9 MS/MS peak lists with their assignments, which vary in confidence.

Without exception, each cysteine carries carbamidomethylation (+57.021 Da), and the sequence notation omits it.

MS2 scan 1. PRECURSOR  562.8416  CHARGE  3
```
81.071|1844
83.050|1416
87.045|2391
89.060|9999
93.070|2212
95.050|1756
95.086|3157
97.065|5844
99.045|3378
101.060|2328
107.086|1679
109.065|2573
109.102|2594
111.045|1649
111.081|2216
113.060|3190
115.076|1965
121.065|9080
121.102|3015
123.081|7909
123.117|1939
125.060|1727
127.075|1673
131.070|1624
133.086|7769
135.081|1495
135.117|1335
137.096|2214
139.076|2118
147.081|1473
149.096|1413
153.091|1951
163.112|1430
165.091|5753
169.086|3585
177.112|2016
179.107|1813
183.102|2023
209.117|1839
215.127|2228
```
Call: no reliable match

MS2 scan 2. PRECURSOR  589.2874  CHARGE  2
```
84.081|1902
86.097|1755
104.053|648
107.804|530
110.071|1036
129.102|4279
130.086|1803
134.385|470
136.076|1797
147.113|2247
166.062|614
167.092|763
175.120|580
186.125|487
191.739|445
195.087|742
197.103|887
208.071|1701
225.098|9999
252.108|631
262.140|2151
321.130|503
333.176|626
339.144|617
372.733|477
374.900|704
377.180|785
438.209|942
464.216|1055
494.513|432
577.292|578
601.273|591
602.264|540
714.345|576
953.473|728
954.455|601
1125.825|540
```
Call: unknown

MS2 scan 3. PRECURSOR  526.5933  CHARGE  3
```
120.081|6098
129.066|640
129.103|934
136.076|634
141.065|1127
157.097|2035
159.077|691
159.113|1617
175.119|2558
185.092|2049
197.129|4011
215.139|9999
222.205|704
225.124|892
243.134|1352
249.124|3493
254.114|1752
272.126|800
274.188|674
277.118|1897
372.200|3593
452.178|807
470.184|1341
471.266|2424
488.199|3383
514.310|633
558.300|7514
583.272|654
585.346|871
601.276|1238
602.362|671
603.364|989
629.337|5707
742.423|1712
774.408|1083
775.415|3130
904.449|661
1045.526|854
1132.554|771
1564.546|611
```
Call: QDEKKAETTDDVAK
Reliability: long shot
Could also be: none
Fragment ions: 129.10 -> y1-H2O, 159.11 -> y3^2+, 629.34 -> b5

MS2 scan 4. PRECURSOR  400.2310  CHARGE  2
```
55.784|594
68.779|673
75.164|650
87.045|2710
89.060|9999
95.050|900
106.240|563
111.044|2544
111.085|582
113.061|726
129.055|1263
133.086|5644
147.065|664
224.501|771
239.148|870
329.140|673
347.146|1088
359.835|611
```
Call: unassigned

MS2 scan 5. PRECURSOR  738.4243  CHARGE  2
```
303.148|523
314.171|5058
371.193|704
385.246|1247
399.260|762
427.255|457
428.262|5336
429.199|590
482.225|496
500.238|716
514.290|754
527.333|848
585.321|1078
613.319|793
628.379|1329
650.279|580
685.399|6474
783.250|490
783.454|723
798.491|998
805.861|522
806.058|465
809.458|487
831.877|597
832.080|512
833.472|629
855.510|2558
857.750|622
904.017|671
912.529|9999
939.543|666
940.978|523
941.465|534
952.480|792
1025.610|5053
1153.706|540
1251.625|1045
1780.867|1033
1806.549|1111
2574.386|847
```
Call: unknown

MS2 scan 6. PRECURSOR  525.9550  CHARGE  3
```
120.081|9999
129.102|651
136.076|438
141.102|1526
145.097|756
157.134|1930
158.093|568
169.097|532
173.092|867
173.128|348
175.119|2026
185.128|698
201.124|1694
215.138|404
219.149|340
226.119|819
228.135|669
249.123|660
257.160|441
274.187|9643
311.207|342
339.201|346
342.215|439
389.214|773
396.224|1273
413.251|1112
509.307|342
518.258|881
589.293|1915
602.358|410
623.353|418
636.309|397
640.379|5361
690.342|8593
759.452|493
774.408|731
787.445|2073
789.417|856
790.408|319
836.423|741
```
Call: no reliable match

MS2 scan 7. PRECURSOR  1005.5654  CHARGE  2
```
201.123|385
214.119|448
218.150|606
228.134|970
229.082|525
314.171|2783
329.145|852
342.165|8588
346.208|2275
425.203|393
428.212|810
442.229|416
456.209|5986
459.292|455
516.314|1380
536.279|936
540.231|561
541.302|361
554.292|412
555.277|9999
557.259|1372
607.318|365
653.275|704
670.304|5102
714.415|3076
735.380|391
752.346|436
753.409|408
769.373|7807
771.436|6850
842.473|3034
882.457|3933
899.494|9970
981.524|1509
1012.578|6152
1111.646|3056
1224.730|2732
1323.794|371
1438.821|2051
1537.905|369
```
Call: not identified

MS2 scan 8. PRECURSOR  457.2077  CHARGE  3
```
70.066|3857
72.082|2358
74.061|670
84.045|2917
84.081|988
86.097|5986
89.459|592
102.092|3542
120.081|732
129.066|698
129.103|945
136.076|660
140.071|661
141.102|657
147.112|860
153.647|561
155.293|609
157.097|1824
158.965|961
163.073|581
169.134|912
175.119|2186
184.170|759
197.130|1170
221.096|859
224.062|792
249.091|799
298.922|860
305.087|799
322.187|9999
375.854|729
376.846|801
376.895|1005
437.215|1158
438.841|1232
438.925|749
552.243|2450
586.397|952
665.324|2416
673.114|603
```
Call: unknown

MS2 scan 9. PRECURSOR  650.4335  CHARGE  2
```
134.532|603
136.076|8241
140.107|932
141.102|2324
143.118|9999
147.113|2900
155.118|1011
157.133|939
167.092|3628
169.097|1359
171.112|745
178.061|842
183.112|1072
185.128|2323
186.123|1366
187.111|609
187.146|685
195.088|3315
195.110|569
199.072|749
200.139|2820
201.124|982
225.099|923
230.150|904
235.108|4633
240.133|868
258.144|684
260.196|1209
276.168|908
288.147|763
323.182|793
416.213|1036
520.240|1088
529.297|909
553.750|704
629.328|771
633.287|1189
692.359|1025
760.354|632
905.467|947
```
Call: unassigned

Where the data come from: The sample was prepared from Verticillium dahliae JR2. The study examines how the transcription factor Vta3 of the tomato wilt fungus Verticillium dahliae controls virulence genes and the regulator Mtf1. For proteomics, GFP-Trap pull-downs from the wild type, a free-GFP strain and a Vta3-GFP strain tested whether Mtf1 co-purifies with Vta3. The digestion used trypsin. The instrument in this experiment was Q Exactive HF. Peaks come from MaxQuant's processed lists, in which most multiply charged fragments are given as 1+.